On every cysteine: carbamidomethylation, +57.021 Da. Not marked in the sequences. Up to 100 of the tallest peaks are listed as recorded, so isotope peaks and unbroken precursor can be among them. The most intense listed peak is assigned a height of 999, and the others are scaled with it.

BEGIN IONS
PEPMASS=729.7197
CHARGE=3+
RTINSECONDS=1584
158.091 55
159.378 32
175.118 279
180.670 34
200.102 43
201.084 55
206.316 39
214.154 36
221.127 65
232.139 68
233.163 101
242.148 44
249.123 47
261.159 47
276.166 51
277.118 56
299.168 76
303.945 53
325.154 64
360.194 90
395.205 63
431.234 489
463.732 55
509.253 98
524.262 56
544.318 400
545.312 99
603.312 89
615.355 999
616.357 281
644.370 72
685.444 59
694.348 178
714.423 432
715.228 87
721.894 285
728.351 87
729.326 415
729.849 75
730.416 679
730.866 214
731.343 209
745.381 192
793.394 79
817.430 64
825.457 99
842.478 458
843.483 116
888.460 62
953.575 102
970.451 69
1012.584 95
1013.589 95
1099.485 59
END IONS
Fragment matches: 158.091 y1-NH3; 175.118 y1; 200.102 internal-AQ; 232.139 y2; 233.163 a2; 242.148 internal-VAA; 261.159 b2; 299.168 internal-K[Acetyl]Q; 360.194 y3; 431.234 y4; 544.318 y5; 603.312 b5; 615.355 y6; 616.357 y6 M+1; 714.423 y7; 745.381 b7; 825.457 y8-NH3; 842.478 y8; 843.483 y8 M+1; 1012.584 y9; 1013.589 y9 M+1
Best hit: FLENVAAAETEK[Acetyl]QVALAQGR
How sure: almost certain, 99%
Other possibilities: none
Molecular formula: C95H155N27O32
Calculated mass: 2186.1331 Da
Precursor error: +1.9 ppm
Matched intensity: 55%
Cleavages seen: 12 of 19
Taxon: Homo sapiens
Observed mass: 2186.137 Da
Residues whose order the peaks leave open: F1-L2, E3-V5, A8-E11

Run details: Source organism: Homo sapiens. The sample: run type: fraction series; strain: Jurkat; material: cell lysate; extract: ubiquitinated peptides (COFRADIC enrichment); method: Q Exactive. Proteins were cut into peptides with trypsin. The fragmentation method was HCD.